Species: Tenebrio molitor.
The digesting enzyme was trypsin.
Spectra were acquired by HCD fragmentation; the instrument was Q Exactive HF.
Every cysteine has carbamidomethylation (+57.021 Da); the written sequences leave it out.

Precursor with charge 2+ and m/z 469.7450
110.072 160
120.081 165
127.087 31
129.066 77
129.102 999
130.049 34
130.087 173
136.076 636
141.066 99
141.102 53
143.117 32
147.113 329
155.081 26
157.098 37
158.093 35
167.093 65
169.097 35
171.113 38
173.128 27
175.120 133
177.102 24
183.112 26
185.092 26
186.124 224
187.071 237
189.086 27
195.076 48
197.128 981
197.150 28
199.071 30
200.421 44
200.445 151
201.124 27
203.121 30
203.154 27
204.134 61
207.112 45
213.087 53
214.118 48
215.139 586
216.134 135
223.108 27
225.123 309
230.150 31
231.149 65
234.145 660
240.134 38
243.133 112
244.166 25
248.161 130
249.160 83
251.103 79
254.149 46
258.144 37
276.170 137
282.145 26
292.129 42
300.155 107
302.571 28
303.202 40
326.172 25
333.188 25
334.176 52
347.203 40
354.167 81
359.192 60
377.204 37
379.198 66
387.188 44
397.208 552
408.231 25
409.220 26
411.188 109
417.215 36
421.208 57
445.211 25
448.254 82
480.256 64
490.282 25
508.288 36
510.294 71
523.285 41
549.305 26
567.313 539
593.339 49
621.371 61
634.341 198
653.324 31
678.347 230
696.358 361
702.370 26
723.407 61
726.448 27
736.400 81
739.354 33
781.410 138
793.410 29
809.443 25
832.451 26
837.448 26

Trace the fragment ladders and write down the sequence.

Converting the precursor at m/z 469.7450 (2+) to neutral mass gives 937.475 Da.

y series (read from the C-terminus; start 19.018, water plus a proton):
y1 147.113: +128.095 = K
y2 234.145: +87.032 = S
y3 397.208: +163.063 = Y
y4 510.294: +113.086 = L/I
y5 567.313: +57.019 = G
y6 696.358: +129.045 = E
y7 809.443: +113.085 = L/I
From the last y ion to the whole peptide (MH+): 129.04 = E

Record: peptide ELEGLYSK, matched; mass 937.476 Da, calculated. Telling L from I takes more than these masses.

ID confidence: 0.99
Peak assignments:
mz,ion
129.102,y1-H2O+
130.087,y1-NH3+
136.076,Imm-Y
143.117,GL-CO internal
147.113,y1+
171.113,GL internal
187.071,EG internal
215.139,a2+
216.134,y2-H2O+
223.108,YS-CO internal
225.123,b2-H2O+
234.145,y2+
243.133,b2+
251.103,YS internal
282.145,LEG-H2O internal
300.155,LEG internal
334.176,GLY internal
354.167,b3-H2O+
379.198,y3-H2O+
397.208,y3+
411.188,b4-H2O+
421.208,GLYS internal
510.294,y4+
549.305,y5-H2O+
567.313,y5+
678.347,y6-H2O+
696.358,y6+
809.443,y7+